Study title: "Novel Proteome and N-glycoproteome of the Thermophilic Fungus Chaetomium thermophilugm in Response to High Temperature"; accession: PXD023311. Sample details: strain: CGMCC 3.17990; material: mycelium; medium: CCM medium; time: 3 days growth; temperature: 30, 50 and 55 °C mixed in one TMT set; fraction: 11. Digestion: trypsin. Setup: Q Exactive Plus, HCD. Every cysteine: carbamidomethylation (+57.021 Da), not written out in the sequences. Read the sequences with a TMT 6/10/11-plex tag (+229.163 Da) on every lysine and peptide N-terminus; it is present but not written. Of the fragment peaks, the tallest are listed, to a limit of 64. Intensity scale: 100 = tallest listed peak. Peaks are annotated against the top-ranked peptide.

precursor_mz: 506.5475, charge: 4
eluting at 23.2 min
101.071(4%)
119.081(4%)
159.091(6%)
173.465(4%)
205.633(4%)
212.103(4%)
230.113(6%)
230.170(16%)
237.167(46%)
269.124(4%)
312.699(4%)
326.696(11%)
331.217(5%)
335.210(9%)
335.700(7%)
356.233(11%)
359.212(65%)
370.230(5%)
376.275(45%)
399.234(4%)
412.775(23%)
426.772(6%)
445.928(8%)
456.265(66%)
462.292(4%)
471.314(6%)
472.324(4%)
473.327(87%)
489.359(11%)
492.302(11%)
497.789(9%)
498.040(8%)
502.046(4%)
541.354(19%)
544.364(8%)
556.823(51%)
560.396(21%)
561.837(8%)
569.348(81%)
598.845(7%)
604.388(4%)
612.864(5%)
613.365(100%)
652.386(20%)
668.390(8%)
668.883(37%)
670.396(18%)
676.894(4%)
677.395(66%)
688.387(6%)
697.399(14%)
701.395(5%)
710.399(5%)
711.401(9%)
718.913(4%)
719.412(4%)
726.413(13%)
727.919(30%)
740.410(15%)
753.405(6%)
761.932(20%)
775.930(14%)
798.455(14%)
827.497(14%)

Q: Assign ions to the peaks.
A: 376.275: y1 +K; 473.327: y2 +P; 237.167: y2++; 544.364: y3 +A; 827.497: y5 +PW; 492.302: y6++ +R; 556.823: y7++ +E; 613.365: y8++ +I; 677.395: y9++ +Q; 727.919: y10++ +T; 359.212: b1 +E; 456.265: b2 +P; 569.348: b3 +L; 670.396: b4 +T; 798.455: b5 +Q; 598.845: b8++ +IER; 740.410: b10++ +PW; 775.930: b11++ +A; 668.390: y9-H2O++; 668.883: y9-NH3++; 718.913: y10-H2O++; 652.386: b4-H2O; 331.217: a1; 541.354: a3; 502.046: precursor-H2O++++; 212.103: int TQ-H2O; 230.113: int TQ; 399.234: int IER; 101.071: Q immonium; 159.091: W immonium; 230.170: whole tag; 719.412: y10-H2O++ 13C

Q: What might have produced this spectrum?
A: EPLTQIERPWAPK
Confidence: high

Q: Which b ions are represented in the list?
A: b1, b2, b3, b4, b5, b8, b10 and b11.